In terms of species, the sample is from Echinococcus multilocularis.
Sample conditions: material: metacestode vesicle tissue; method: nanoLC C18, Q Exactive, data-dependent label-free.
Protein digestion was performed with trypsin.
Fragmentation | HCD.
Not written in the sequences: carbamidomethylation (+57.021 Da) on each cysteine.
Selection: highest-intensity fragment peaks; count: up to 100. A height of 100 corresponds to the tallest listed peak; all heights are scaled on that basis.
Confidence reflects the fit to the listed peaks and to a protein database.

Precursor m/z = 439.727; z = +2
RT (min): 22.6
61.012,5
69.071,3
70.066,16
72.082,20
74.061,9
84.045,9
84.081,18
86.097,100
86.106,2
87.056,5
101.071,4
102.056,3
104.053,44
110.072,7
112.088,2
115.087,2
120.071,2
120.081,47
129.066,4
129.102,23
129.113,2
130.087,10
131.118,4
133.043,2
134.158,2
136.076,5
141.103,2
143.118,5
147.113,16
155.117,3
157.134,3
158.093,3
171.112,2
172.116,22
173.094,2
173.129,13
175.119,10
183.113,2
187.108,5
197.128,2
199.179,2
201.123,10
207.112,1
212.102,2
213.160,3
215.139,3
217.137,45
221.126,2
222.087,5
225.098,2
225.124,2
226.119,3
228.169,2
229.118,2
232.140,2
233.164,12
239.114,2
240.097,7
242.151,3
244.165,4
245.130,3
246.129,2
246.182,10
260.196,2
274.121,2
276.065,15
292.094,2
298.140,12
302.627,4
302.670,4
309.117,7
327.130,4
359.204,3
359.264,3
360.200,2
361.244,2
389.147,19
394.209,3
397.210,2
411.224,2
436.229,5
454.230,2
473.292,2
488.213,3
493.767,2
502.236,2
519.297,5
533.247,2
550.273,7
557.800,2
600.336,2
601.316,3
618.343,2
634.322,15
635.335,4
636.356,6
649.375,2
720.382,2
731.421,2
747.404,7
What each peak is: 147.113 [y_1+ +K], 246.182 [y_2+ +V], 359.264 [y_3+ +I], 519.297 [y_4+ +C], 634.322 [y_5+ +D], 747.404 [y_6+ +I], 245.130 [b_2+ +MI], 129.102 [y_1-H2O+], 130.087 [y_1-NH3+], 228.169 [y_2-H2O+], 217.137 [a_2+], 389.147 [IDC internal], 488.213 [DCIV internal], 502.236 [IDCI internal], 72.082 [imm(V)], 84.081 [imm(K-NH3)], 86.097 [imm(L/I)], 104.053 [imm(M)], 133.043 [imm(C(cam))]
Possible identities:
1) MIDCIVK, confident, 99%
Elemental formula: C37H67N9O11S2 | Intensity explained: 47% | Precursor neutral mass: 877.439 Da